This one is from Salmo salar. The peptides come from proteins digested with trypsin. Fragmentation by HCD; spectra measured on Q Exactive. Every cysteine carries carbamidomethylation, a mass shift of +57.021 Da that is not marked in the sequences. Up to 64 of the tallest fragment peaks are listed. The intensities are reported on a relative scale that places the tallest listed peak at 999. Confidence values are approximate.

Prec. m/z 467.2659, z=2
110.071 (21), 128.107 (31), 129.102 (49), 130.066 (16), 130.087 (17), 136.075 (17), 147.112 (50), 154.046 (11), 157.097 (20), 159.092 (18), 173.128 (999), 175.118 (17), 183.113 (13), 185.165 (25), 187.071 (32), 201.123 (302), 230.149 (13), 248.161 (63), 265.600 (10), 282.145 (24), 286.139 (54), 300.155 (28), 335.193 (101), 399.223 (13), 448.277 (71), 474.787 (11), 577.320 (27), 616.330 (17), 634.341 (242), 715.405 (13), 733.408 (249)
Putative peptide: SLVGELSTK
ID confidence: 99%
Mods: none
Bond coverage: 7 of 8
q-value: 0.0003
Protein match: Complement C1q-like protein 2 (LOC106609001, A0A1S3SEM2)
Protein's organism: Salmo salar
Precursor neutral mass: 932.517 Da
Order not shown by the fragments: S1-L2
Assigned peaks:
- 147.112: y1+
- 248.161: y2+
- 335.193: y3+
- 448.277: y4+
- 577.320: y5+
- 634.341: y6+
- 733.408: y7+
- 201.123: b2+
- 129.102: y1-H2O+
- 130.087: y1-NH3+
- 230.149: y2-H2O+
- 616.330: y6-H2O+
- 715.405: y7-H2O+
- 183.113: b2-H2O+
- 173.128: a2+
- 157.097: internal VG
- 187.071: internal GE
- 282.145: internal GEL-H2O
- 286.139: internal VGE
- 300.155: internal GEL
- 399.223: internal LVGE